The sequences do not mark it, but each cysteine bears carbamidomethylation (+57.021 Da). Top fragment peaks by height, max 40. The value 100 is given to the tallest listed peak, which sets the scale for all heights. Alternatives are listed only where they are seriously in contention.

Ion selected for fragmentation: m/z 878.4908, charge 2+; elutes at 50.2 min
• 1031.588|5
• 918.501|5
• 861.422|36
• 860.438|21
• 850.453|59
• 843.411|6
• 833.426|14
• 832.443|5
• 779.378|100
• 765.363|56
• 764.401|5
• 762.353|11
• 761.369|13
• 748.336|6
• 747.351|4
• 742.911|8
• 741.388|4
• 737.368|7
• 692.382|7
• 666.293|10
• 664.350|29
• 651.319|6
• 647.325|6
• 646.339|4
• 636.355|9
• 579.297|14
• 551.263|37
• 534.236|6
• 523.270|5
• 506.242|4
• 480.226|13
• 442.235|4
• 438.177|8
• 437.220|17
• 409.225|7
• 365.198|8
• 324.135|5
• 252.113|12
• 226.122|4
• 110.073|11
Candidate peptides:
1. IGTPQEVLSEGQAVTVK	toss-up, 60%
Precursor neutral mass: 1754.967 Da
Fragment assignments:
918.50  y9
1031.59  y10
742.91  y14²⁺

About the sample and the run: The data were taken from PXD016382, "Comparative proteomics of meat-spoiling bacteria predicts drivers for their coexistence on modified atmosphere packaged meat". Conditions of this sample: material: bacterial cells; medium: meat simulation medium; time: exponential growth phase. Digested with trypsin. Spectra were acquired by HCD fragmentation; the instrument was Q Exactive HF-X.